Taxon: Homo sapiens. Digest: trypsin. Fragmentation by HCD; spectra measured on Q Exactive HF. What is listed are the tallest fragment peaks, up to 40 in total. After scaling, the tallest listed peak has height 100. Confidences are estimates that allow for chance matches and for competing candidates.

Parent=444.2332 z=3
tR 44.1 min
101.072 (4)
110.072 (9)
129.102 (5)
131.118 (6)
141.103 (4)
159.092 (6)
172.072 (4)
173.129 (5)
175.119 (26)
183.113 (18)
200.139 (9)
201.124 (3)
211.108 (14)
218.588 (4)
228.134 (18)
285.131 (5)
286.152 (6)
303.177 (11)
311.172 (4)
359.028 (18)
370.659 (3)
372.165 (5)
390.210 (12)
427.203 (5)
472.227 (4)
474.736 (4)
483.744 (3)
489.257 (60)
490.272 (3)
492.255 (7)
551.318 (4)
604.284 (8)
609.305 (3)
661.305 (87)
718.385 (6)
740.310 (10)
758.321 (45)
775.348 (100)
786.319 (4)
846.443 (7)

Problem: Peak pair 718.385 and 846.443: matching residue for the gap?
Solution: The difference is 128.058, which corresponds to glutamine (Q), residue mass 128.059.

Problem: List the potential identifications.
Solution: LSFHQTQVSQR
Conf.: near certain, 99%

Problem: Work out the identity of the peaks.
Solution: Imm-Q (101.072) | Imm-H (110.072) | a2 (173.129) | y1 (175.119) | b2-H2O (183.113) | b2 (201.124) | y2-NH3 (286.152) | y2 (303.177) | int. SFH (372.165) | y3 (390.210) | y8-NH3++ (483.744) | y8++ (492.255) | y10++ (609.305) | y6 (718.385) | y7 (846.443)
Further peaks fit a co-eluting peptide: INGDWQR, charge 2, m/z 444.72; its peaks: b2 (228.134) | y3 (489.257) | y4 (604.284) | y5 (661.305) | y6 (775.348)